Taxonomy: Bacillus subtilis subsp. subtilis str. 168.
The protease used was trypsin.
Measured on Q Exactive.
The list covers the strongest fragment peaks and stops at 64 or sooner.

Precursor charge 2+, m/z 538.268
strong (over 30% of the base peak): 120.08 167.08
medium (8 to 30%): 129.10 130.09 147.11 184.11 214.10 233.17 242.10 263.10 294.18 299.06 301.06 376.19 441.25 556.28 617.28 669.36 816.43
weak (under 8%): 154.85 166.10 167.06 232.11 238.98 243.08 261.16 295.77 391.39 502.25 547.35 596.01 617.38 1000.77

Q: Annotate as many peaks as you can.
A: [(120.08, "imm F"), (129.10, "y1-H2O"), (130.09, "y1-NH3"), (147.11, "y1"), (232.11, "a2"), (233.17, "internal-FL-CO"), (242.10, "b2-H2O"), (243.08, "b2-NH3"), (261.16, "internal-FL"), (263.10, "internal-DF"), (294.18, "y2"), (376.19, "internal-FLD"), (441.25, "y3"), (502.25, "b4-H2O"), (556.28, "y4"), (617.28, "b5-H2O"), (669.36, "y5"), (816.43, "y6")]

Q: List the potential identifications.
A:
* QMFLDFFK 99%

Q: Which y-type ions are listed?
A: y1, y2, y3, y4, y5 and y6.